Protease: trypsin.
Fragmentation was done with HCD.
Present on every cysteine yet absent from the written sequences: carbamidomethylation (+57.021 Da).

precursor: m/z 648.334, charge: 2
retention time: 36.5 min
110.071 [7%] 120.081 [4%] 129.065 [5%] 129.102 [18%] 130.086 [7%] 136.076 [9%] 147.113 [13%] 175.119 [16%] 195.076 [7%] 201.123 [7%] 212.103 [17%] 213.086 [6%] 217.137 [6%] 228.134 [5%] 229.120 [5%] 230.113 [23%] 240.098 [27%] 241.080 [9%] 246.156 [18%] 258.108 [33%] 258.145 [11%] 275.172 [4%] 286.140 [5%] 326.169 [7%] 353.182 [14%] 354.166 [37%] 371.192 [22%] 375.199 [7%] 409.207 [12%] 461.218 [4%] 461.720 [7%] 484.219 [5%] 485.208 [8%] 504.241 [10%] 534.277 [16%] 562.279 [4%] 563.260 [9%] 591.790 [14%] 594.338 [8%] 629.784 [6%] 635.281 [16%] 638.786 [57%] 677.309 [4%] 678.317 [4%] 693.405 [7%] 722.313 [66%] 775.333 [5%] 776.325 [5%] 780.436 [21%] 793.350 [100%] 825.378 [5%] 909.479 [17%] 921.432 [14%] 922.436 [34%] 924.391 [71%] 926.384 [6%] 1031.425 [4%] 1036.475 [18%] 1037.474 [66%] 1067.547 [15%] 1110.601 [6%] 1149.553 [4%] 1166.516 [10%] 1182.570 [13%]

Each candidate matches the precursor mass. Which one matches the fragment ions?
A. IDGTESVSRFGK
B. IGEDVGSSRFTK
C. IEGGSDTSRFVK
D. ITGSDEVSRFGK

IDGTESVSRFGK, choice A. Matching the b and y ions to the spectrum gives 12 for A, 4 for B, 4 for C and 6 for D.

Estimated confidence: 0.99
Fragment ions: 147.113 [y1] | 594.338 [y5] | 693.405 [y6] | 780.436 [y7] | 909.479 [y8] | 1067.547 [y10] | 534.277 [y10^2] | 1182.570 [y11] | 591.790 [y11^2] | 229.120 [b2] | 286.140 [b3] | 1149.553 [b11] | 129.102 [y1-H2O] | 130.086 [y1-NH3] | 201.123 [a2] | 258.145 [a3] | 120.081 [Imm-F]